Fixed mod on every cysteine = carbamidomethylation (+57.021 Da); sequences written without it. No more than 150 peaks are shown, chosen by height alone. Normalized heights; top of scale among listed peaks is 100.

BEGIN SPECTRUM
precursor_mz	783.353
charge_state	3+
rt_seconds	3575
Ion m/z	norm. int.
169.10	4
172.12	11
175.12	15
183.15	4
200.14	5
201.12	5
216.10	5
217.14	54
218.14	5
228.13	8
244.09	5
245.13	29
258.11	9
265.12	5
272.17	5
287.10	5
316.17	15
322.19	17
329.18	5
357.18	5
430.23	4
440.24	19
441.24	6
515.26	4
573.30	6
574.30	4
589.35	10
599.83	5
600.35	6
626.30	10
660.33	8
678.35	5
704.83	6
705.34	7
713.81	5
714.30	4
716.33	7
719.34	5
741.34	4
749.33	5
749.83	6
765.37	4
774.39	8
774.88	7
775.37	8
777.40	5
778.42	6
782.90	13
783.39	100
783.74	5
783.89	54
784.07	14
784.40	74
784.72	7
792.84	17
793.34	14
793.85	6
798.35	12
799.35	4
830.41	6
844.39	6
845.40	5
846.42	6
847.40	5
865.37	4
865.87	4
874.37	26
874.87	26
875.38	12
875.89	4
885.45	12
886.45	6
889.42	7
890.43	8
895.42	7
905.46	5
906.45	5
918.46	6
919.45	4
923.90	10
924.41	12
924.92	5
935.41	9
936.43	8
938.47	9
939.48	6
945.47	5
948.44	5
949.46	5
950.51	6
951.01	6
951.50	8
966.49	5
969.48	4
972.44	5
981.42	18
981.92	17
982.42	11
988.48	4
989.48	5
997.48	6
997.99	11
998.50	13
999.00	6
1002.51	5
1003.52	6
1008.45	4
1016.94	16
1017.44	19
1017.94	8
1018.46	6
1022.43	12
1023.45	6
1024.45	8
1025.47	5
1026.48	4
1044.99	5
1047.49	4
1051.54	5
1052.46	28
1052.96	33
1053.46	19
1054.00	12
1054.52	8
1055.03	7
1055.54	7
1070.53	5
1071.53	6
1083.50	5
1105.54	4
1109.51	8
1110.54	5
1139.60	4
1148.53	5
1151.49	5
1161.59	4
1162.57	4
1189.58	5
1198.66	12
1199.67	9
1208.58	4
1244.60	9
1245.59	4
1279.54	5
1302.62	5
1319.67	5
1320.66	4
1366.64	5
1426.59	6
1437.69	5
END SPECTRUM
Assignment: MLAADVYSAFQESHGDADHQR
Match probability: 0.99
PTMs: none; Theoretical neutral mass: 2347.0288 Da; Explained intensity: 37%; Protein: oligopeptidase A (A0A7M7G3R9); Organism: Nasonia vitripennis; Precursor neutral mass: 2347.037 Da; Order not fixed by the main ion series: M1-L2, Q11-E12, G15-D16, A17-D18, H19-Q20
Fragment matches: 217.14: a2+; 1052.96: y19++ iso1; 245.13: b2+; 1052.46: y19++; 874.87: y15++ iso1; 874.37: y15++; 1017.44: y18++ iso1; 1053.46: y19++ iso2; 440.24: y3+; 981.42: y17++; 792.84: y14++; 981.92: y17++ iso1; 1016.94: y18++; 316.17: b3+; 175.12: y1+; 793.34: y14++ iso1; 798.35: y7+; 924.41: y16++ iso1; 875.38: y15++ iso2; 1022.43: y9+; 982.42: y17++ iso2; 626.30: y5+; 923.90: y16++; 935.41: y8+; 258.11: internal-AAD; 1017.94: y18++ iso2; 793.85: y14++ iso2; 441.24: y3+ iso1; 749.83: y13++ iso1; 749.33: y13++; 1279.54: y11+; 713.81: y12++; 244.09: internal-GDA; 357.18: internal-AADV; 218.14: a2+ iso1; 865.87: y15-H2O++ iso1; 714.30: y12++ iso1; 865.37: y15-H2O++; 799.35: y7+ iso1
Looks chimeric with: KAGTAIESIEEDFR [z=2] - 200.14: b2+; 322.19: y2+; 895.42: y7+; 1024.45: y8+; 1208.58: y10+; 1244.60: b12+; 1366.64: y12+; 1437.69: y13+

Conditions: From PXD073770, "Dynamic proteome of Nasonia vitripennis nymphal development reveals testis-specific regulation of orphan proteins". The sample originates from Nasonia vitripennis. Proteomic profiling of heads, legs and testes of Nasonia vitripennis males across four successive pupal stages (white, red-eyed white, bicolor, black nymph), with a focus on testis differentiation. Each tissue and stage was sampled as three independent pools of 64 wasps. The digest was prepared with trypsin. Mass spectrometer: Q Exactive HF.